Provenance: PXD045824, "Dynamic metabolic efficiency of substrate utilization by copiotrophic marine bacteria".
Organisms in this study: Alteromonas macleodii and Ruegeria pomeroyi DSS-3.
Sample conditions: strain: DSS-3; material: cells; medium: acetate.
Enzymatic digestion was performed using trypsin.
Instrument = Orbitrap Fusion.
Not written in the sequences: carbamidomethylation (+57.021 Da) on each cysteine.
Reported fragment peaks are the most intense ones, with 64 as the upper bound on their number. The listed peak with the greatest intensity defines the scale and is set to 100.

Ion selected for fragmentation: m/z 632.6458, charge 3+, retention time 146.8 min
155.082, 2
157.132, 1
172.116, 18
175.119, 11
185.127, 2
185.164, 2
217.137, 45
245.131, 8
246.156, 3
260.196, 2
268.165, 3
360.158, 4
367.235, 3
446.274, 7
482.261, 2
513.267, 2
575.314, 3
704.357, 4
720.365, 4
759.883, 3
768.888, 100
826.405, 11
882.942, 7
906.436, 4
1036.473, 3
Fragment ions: 175.119 is y1+ | 246.156 is y2+ | 446.274 is y4+ | 575.314 is y5+ | 704.357 is y6+ | 906.436 is y8+ | 720.365 is y13++ | 768.888 is y14++ | 826.405 is y15++ | 882.942 is y16++ | 245.131 is b2+ | 360.158 is b3+ | 759.883 is y14-H2O++ | 217.137 is a2+ | 155.082 is PG internal | 157.132 is LA-CO internal | 185.127 is LA internal | 268.165 is PGL internal | 367.235 is PGLV internal
First choice: MIDPGLVIEAMEESLAR with a sodium ion in place of a proton (+21.982 Da) (unlocalised)
Assignment confidence: 0.90
Lower-ranked matches: none
Protein: Transcription termination/antitermination protein NusA (nusA, Q5LWL2)
Residues: 23-39